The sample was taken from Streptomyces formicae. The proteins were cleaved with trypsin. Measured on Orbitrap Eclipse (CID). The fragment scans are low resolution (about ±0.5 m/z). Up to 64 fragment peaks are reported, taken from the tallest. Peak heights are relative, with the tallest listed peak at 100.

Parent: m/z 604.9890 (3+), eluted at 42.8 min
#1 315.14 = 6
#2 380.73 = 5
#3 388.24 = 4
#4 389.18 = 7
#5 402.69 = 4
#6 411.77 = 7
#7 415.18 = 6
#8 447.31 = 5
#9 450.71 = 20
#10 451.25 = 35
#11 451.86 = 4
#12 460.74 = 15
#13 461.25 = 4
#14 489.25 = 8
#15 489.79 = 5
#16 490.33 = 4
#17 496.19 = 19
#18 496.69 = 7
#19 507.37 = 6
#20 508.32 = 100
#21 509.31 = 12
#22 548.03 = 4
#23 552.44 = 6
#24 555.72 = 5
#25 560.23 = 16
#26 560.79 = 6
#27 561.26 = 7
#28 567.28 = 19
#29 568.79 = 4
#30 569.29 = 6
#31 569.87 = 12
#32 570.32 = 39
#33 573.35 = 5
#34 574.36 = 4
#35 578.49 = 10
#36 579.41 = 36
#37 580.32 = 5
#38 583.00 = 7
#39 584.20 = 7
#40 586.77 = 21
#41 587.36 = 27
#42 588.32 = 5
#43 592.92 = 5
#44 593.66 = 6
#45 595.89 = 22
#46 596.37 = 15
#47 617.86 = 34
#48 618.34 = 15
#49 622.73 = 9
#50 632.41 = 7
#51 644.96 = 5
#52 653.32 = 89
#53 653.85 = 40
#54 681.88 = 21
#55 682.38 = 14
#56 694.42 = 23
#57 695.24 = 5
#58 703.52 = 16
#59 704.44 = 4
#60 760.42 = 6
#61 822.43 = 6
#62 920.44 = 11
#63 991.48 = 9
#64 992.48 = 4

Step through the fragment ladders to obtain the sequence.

A precursor at m/z 604.9890 with charge 3+ means a neutral mass of 1811.945 Da.

We read the y series from the C-terminus, starting from water plus a proton (19.018):
y1 451.25: +432.23 = K(+304.21)
y2 508.32: +57.07 = G
y3 579.41: +71.09 = A
y4 694.42: +115.01 = D
y5 822.43: +128.01 = Q
MH+ minus the last y ion: 990.52 = a gap, left open

Beginning at a proton (1.007), read the b ions from the N-terminus:
b? 632.41: +631.40 = a gap, left open
b? 703.52: +71.11 = A
b? 760.42: +56.90 = G
b? 920.44: +160.02 = C(+57.02)
b? 991.48: +71.04 = A

From these steps alone: <631.40>AGC(cam)AQDAGK(tmtpro).

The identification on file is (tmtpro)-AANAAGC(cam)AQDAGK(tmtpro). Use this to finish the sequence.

(tmtpro)-AANA weighs 631.361, for the gap of 631.40.
Its calculated mass is 1811.945 Da, and the precursor gives 1811.945.

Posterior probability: 99%
Peak labels:
451.25: y1
508.32: y2
579.41: y3
694.42: y4
822.43: y5
411.77: y5^2
632.41: b4
703.52: b5
760.42: b6
380.73: b6^2
920.44: b7
460.74: b7^2
991.48: b8
496.19: b8^2
560.23: b9^2
617.86: b10^2
653.32: b11^2
681.88: b12^2
509.31: y2 isotope
580.32: y3 isotope
695.24: y4 isotope
704.44: b5 isotope
992.48: b8 isotope